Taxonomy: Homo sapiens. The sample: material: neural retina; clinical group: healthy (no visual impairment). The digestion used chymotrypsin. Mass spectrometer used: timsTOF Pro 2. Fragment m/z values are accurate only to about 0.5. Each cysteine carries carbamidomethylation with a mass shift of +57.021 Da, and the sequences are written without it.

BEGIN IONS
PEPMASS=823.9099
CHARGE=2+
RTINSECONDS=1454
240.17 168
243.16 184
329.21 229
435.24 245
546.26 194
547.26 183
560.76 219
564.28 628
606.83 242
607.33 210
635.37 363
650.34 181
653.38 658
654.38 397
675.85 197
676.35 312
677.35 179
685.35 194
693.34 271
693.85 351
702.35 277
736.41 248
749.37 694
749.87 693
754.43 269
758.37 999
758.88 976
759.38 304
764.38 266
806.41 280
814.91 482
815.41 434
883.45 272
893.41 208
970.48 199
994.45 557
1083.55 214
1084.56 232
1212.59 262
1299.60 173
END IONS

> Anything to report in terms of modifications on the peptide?
No, nothing to report.

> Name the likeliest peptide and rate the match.
EKAPQVTESIESSEL
Match probability: 0.99

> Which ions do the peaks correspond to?
  435.24 y_4
  564.28 y_5
  677.35 y_6
  764.38 y_7
  893.41 y_8
  994.45 y_9
  329.21 b_3
  653.38 b_6
  754.43 b_7
  883.45 b_8
  970.48 b_9
  1083.55 b_10
  1212.59 b_11
  606.83 b_11^2+
  1299.60 b_12
  650.34 b_12^2+
  693.85 b_13^2+
  758.37 b_14^2+
  243.16 y_2-H2O
  546.26 y_5-H2O
  240.17 b_2-H2O
  635.37 b_6-H2O
  736.41 b_7-H2O
  814.91 prec-H2O^2+

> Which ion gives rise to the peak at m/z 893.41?
What appears at m/z 893.41 is y_8, namely the last 8 residues (ESIESSEL), charge 1+.

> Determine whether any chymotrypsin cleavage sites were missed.
No missed sites.

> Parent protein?
A-kinase anchor protein 12 (AKAP12, Q02952), residues 1121 to 1135.

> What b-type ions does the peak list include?
b3, b6, b7, b8, b9, b10, b11, b12, b13 and b14.